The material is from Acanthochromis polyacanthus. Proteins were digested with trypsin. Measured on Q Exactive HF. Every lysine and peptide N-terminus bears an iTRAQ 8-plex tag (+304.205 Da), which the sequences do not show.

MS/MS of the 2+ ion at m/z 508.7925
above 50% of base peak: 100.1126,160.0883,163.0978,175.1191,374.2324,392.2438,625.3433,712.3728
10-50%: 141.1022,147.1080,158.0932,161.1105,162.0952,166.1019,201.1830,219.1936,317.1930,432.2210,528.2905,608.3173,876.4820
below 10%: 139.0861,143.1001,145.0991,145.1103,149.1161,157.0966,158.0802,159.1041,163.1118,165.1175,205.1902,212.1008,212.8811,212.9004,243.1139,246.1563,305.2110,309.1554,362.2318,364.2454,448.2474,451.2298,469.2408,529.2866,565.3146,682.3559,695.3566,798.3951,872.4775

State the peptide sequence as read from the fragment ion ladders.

The precursor at m/z 508.7925, charge 2+, has a neutral mass of 1015.570 Da.

The y-ion series, read from the C-terminus, with a start of 19.018 (water plus a proton):
y1 175.1191: +156.1013 = R
y2 246.1563: +71.0372 = A
y3 317.1930: +71.0367 = A
y5 528.2905: +211.0975 = perhaps N + P (order unknown)
y6 625.3433: +97.0528 = P
MH+ - last y ion: 391.23 = S with the terminal +304.21

So far the sequence reads SP[211.0975]AAR, with masses in place of the unread parts.

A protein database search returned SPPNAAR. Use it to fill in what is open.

211.0975: PN, 211.096 by calculation
Peptide mass: 1015.572 Da (calculated).

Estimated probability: 0.98
Explained peaks: 158.0932 = y1-NH3, 175.1191 = y1, 246.1563 = y2, 305.2110 = cleaved tag, 309.1554 = int PPN, 317.1930 = y3, 364.2454 = a1, 392.2438 = b1, 451.2298 = int PPNAA, 528.2905 = y5, 608.3173 = y6-NH3, 625.3433 = y6